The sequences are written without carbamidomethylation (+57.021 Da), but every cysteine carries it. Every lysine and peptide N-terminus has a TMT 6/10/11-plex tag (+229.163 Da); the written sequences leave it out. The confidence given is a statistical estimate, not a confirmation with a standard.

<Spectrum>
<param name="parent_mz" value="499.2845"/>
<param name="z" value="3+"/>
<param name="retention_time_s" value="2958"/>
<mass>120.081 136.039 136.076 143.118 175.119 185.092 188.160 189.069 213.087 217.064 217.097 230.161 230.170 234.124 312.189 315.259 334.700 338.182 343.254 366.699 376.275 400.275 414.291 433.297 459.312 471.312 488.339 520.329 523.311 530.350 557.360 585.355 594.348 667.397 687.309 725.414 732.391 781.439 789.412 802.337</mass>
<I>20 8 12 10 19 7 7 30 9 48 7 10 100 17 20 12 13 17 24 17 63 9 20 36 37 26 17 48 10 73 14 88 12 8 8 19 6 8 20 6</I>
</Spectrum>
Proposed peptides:
1. IAGNM(ox)GLAM(ox)K (99%)
Mods: oxidation on M5 and oxidation on M9 | Elemental formula: C58[13C]8H116N14[15N]2O18S2 | Precursor mass error: +0.8 ppm | Matched intensity: 56% | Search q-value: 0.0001 | Protein: Sterol carrier protein 2 (Scp2, P32020) | Protein positions: 525-534 | Taxon: Mus musculus | Precursor neutral mass: 1494.832 Da
Assignments:
- 230.170: cleaved tag
- 315.259: a(1)
- 343.254: b(1)
- 376.275: y(1)
- 414.291: b(2)
- 459.312: y(2)-64
- 471.312: b(3)
- 523.311: y(2)
- 530.350: y(3)-64
- 557.360: a(4)
- 585.355: b(4)
- 594.348: y(3)
- 725.414: b(6)-64
- 732.391: b(5)
- 789.412: b(6)

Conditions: Origin (species): Mus musculus. The protease here was trypsin. Instrument of acquisition: Q Exactive HF.